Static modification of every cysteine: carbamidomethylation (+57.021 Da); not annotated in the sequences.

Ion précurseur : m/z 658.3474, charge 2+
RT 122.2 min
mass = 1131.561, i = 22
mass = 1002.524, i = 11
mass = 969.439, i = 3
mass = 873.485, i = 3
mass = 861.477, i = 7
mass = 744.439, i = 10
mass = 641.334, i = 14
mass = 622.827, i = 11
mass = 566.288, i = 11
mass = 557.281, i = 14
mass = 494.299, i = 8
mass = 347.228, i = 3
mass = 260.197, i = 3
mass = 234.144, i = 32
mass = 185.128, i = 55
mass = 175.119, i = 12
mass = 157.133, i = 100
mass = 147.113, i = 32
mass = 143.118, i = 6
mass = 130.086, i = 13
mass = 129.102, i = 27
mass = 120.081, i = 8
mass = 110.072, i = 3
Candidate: ALEEEHLFLSK
Confidence in the match: very high
Mods: none
Chemical formula: C60H94N14O19
Precursor mass error: -1.3 ppm
Bond coverage: 9 of 10
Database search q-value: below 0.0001
Protein match: Transcription elongation factor GreA (greA, Q88DU7)
Residues: 15-25
Taxon: Pseudomonas putida
Measured neutral mass: 1314.680 Da
Order not fixed by the main ion series: H6-L7
Identified fragments: y1+ = 147.11, y2+ = 234.14, y3+ = 347.23, y4+ = 494.30, y6+ = 744.44, y7+ = 873.49, y8+ = 1002.52, y9+ = 1131.56, y9++ = 566.29, y10++ = 622.83, b2+ = 185.13, y1-H2O+ = 129.10, y1-NH3+ = 130.09, y9-H2O++ = 557.28, a2+ = 157.13, imm(H) = 110.07, imm(F) = 120.08

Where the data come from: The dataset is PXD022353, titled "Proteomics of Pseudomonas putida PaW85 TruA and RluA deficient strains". Source organism: Pseudomonas putida KT2440. Peptides were generated by digestion with trypsin. Measured on LTQ Orbitrap XL.